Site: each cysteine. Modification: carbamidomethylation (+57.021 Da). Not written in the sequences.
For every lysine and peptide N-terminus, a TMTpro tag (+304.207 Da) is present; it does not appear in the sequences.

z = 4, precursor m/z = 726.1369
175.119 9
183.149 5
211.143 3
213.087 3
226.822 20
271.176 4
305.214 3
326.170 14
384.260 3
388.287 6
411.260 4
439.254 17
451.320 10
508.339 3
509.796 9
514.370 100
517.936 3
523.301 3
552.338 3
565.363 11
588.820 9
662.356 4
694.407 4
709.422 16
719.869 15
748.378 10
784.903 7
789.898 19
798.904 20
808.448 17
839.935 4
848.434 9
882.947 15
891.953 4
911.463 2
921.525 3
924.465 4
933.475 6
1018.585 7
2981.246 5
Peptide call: IRDGLGEMFDGTVSTPLGGENK
Reliability: confident, 99%
Other candidates: n/a
Calculated mass: 2900.5199 Da; Precursor error: -0.5 ppm; Bonds covered: 14 of 21; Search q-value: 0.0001; Protein: UvrABC system protein B (uvrB, Q6MKS1); Protein's organism: Bdellovibrio bacteriovorus; Neutral mass: 2900.518 Da
Annotated peaks:
175.119 9 none
183.149 5 int. PL-CO
211.143 3 int. PL
213.087 3 none
226.822 20 none
271.176 4 none
305.214 3 cleaved tag
326.170 14 none
384.260 3 none
388.287 6 none
411.260 4 none
439.254 17 none
451.320 10 y1
508.339 3 none
509.796 9 y7²⁺
514.370 100 none
517.936 3 none
523.301 3 b7²⁺
552.338 3 none
565.363 11 y2
588.820 9 b8²⁺
662.356 4 b9²⁺
694.407 4 y3
709.422 16 none
719.869 15 b10²⁺
748.378 10 b11²⁺
784.903 7 none
789.898 19 b12-H2O²⁺
798.904 20 b12²⁺
808.448 17 y5
839.935 4 none
848.434 9 b13²⁺
882.947 15 b14-H2O²⁺
891.953 4 b14²⁺
911.463 2 none
921.525 3 y6
924.465 4 none
933.475 6 b15-H2O²⁺
1018.585 7 y7
2981.246 5 none

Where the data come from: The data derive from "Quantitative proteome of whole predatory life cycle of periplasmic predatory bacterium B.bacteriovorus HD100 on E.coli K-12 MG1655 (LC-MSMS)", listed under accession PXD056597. Origin (species): Bdellovibrio bacteriovorus HD100. Sample conditions: strain: HD100 and K-12 MG1655; material: cell pellet; genotype: wild type; medium: Ca/HEPES buffer. The peptides come from proteins digested with trypsin. The mass spectrometer used for acquisition was Orbitrap Fusion Lumos.